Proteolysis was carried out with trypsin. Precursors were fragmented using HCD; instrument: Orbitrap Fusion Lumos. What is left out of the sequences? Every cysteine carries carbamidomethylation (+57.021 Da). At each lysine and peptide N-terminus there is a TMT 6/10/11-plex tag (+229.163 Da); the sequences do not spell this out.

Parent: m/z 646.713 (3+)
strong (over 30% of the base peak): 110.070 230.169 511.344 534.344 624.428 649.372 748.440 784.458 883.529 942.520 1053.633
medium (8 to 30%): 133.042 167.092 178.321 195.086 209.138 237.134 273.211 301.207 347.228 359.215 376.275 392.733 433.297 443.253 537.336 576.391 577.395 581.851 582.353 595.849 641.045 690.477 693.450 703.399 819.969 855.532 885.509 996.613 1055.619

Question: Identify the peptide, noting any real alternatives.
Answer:
1) APIICVLGHVDTGK 0.99

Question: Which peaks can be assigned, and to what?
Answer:
mz,ion
110.070,immonium H
133.042,immonium C(cam)
167.092,internal-GH-28
195.086,internal-GH
209.138,internal-HV-28
230.169,tag ion
237.134,internal-HV
273.211,a1
301.207,b1
376.275,y1
433.297,y2
443.253,y6^2
511.344,b3
534.344,y3
595.849,b9^2
624.428,b4
649.372,y4
748.440,y5
784.458,b5
855.532,a6
883.529,b6
942.520,y7
996.613,b7
1053.633,b8

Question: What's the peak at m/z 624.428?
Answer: Peak m/z 624.428 -> b4: the first 4 residues (APII), charge 1+.

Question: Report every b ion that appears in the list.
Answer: b1, b3, b4, b5, b6, b7, b8 and b9.

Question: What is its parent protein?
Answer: Eukaryotic translation initiation factor 5B (EIF5B, O60841), residues 631 to 644.